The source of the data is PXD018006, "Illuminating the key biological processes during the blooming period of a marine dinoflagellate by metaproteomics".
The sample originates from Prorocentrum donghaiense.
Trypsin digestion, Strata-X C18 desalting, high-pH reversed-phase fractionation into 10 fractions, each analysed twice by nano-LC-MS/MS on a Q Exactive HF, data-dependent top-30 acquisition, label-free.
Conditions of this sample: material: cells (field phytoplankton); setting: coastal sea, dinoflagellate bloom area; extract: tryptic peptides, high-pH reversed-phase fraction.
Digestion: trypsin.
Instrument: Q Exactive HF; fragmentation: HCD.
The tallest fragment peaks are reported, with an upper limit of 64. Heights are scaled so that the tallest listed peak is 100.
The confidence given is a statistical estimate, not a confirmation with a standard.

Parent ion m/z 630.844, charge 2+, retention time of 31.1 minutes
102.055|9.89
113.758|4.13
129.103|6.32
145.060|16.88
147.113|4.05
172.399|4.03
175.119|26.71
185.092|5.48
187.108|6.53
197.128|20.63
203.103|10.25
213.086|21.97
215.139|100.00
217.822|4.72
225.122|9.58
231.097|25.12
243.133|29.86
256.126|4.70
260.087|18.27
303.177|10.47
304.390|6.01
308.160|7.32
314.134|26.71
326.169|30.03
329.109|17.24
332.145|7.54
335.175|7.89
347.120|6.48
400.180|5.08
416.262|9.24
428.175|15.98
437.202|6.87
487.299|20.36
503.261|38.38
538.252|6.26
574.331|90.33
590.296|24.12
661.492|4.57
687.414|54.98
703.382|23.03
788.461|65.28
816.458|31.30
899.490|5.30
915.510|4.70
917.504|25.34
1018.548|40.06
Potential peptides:
- ELTETISALQR	likely, 70%
- ELTETLSAIQR	unlikely, 30%
I/L variants: identical fragment masses.
Neutral mass: 1259.673 Da
Peaks accounted for (first sequence): y1 175.119; y2 303.177; y3 416.262; y4 487.299; y5 574.331; y6 687.414; y7 788.461; y8 917.504; y9 1018.548; b2 243.133; y8-H2O 899.490; b2-H2O 225.122; b3-H2O 326.169; a1 102.055; a2 215.139; internal-TE-CO 203.103; internal-TE-H2O 213.086; internal-TE 231.097; internal-TET-H2O 314.134; internal-TET 332.145